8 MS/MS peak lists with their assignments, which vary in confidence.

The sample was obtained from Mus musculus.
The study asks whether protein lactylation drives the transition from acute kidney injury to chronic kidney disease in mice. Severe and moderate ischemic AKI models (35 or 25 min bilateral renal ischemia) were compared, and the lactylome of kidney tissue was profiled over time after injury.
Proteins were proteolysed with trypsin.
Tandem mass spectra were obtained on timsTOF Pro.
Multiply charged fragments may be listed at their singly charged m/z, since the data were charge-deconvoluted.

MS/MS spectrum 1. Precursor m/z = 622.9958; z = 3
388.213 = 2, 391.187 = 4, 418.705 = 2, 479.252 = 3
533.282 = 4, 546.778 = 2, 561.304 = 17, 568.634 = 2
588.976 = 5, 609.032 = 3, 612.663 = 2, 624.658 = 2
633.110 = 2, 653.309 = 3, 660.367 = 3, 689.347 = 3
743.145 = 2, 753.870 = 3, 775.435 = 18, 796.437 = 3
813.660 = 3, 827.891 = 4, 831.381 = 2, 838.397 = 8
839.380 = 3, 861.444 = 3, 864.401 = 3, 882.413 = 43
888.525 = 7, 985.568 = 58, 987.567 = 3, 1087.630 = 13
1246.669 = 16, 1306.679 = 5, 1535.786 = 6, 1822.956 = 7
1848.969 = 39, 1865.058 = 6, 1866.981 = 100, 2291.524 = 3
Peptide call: C[Carbamidomethyl]LIHEGATPIK[hydroxyisobutyryl]VEWK
Reliability: weak, 40%
Peak labels: y4 = 561.30, y5 +K[hydroxyisobutyryl] = 775.44, y6 +I = 888.53, y7 +P = 985.57, b5 = 653.31, b7++ +GA = 391.19, b8 +T = 882.41, b10++ +PI = 546.78, b11 +K[hydroxyisobutyryl] = 1306.68, b8-H2O = 864.40, prec = 1866.98

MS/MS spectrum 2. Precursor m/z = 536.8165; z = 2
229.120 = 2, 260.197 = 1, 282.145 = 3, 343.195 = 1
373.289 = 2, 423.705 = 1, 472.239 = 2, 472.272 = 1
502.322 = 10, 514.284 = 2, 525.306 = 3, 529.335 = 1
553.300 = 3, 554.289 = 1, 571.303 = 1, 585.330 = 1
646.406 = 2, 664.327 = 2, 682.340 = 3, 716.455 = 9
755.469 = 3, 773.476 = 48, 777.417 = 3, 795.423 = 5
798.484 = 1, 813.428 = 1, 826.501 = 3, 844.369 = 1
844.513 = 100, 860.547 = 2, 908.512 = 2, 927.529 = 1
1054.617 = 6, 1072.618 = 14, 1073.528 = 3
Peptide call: EVAGK[hydroxyisobutyryl]ELLK
Reliability: strong, 90%
Modified residues: hydroxyisobutyrylation on K5
Protein: Biliverdin reductase A (Blvra, Q9CY64)
Peak labels: y2 +LK = 260.20, y4 +EL = 502.32, y5 +K[hydroxyisobutyryl] = 716.46, y6 +G = 773.48, y7 +A = 844.51, b2 +EV = 229.12, b5 +AGK[hydroxyisobutyryl] = 571.30, b7 +EL = 813.43, y6-H2O = 755.47, y7-H2O = 826.50, b3-H2O = 282.15, b5-H2O = 553.30, b6-H2O = 682.34, b7-H2O = 795.42, b8-H2O = 908.51, prec = 1072.62, AGK[hydroxyisobutyryl] internal = 343.20, AGK[hydroxyisobutyryl]E internal = 472.24, GK[hydroxyisobutyryl]EL internal = 514.28

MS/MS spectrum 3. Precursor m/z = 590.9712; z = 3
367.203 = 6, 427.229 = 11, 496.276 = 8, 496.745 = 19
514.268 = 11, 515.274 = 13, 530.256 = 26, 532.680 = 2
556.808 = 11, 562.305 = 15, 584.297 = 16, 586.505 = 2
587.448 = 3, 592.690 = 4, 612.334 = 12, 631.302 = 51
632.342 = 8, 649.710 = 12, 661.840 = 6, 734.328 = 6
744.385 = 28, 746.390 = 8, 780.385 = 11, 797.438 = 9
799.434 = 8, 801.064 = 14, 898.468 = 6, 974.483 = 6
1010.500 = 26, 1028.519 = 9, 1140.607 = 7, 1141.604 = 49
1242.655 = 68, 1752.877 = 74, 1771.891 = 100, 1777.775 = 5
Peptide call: RNPQSK[hydroxyisobutyryl]TELTPEER
Reliability: very weak, 35%
Peak labels: y4 = 530.26, y5 +T = 631.30, y6 +L = 744.39, y8 +TE = 974.48, b6 = 797.44, b7 +T = 898.47, b8++ +E = 514.27, b9 +L = 1140.61, b6-NH3 = 780.39, b8-NH3 = 1010.50, b10-H2O++ = 612.33

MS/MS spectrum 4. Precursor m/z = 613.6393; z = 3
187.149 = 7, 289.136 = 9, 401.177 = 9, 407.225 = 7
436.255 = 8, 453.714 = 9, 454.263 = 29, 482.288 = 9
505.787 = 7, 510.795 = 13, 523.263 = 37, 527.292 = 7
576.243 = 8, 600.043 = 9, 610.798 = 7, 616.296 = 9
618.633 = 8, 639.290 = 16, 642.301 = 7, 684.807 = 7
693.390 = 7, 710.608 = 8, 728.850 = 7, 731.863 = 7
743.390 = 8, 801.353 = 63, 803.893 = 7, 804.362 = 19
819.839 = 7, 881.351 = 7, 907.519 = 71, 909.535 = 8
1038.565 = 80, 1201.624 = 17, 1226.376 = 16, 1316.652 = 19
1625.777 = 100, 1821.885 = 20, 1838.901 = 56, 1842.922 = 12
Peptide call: TILHVK[hydroxyisobutyryl]EMYDYQGR
Reliability: weak, 40%
Peak labels: y4 = 523.26, y6 +YD = 801.35, y6++ = 401.18, b7 = 907.52, b7++ = 454.26, b8 +M = 1038.57, b9 +Y = 1201.62, b10 +D = 1316.65, y12-H2O++ = 803.89, prec = 1838.90

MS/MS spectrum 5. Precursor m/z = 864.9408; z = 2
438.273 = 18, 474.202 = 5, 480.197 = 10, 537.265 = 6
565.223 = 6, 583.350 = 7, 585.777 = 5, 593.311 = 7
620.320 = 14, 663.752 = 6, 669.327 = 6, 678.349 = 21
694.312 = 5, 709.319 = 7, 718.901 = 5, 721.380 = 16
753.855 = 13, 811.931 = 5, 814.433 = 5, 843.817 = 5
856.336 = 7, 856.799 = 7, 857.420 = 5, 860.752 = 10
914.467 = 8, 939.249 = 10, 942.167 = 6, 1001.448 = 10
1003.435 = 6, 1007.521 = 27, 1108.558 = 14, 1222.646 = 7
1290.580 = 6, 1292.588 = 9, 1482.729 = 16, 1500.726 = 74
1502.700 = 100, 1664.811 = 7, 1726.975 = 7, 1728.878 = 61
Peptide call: YEK[hydroxyisobutyryl]LTPVPDSFFAK via the M+1 peak
Reliability: very weak, 25%
Peak labels: y9 = 1007.52, y10 +T = 1108.56, b4 = 620.32, b5 +T = 721.38

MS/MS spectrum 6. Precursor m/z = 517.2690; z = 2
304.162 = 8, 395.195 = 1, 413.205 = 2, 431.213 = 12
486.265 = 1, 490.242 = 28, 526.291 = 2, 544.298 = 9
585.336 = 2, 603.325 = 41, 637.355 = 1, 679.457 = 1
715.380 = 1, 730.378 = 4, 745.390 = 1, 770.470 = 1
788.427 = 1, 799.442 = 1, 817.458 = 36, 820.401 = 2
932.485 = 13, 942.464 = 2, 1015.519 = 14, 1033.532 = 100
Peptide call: TDK[hydroxyisobutyryl]LWER
Reliability: strong, 90%
Modified residues: hydroxyisobutyrylation on K3
Protein: ATP-dependent RNA helicase DDX1 (Ddx1, Q91VR5)
Peak labels: y2 +ER = 304.16, y3 +W = 490.24, y4 +L = 603.33, y5 +K[hydroxyisobutyryl] = 817.46, y6 +D = 932.49, b3 +TDK[hydroxyisobutyryl] = 431.21, b4 +L = 544.30, b5 +W = 730.38, y5-H2O = 799.44, b3-H2O = 413.21, b4-H2O = 526.29, prec = 1033.53

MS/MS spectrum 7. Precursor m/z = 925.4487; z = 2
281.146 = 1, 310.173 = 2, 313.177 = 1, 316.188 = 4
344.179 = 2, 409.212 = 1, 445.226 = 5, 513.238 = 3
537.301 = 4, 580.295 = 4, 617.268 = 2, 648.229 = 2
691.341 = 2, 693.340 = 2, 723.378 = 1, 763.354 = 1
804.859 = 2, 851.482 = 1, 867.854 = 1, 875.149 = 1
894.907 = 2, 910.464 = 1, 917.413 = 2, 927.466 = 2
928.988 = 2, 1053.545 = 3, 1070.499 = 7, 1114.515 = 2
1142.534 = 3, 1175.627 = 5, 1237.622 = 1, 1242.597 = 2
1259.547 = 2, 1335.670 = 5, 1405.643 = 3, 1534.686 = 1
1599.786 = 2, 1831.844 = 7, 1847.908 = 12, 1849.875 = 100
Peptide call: TK[hydroxyisobutyryl]EYTAC[Carbamidomethyl]ELMNIYK
Reliability: strong, 90%
Modified residues: hydroxyisobutyrylation on K2 and carbamidomethylation on C7
Protein: Phenylalanine--tRNA ligase beta subunit (Farsb, Q9WUA2)
Peak labels: y2 +YK = 310.17, y4 +NI = 537.30, y7 +ELM = 910.46, y8 +C[Carbamidomethyl] = 1070.50, y10 +TA = 1242.60, y11 +Y = 1405.64, y12 +E = 1534.69, b2 +TK[hydroxyisobutyryl] = 316.19, b3 +E = 445.23, b6-NH3 = 763.35

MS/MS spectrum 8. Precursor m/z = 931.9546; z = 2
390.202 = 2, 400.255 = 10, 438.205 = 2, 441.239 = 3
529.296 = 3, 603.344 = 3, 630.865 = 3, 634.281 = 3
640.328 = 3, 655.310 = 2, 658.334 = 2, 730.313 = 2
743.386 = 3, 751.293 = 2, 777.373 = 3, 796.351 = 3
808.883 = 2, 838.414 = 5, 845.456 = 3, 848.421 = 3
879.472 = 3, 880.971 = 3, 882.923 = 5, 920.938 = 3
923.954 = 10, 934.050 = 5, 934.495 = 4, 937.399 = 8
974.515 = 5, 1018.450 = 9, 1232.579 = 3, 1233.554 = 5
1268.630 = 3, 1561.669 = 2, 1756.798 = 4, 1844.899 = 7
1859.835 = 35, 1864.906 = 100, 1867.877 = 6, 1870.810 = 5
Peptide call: STISEIK[hydroxyisobutyryl]EC[Carbamidomethyl]AEEPVGK
Reliability: weak, 40%
Peak labels: y4 = 400.26, y5 +E = 529.30, y6 +E = 658.33, y9 +EC[Carbamidomethyl]A = 1018.45, y10 +K[hydroxyisobutyryl] = 1232.58, b7 = 845.46, b8 +E = 974.52, y6-H2O = 640.33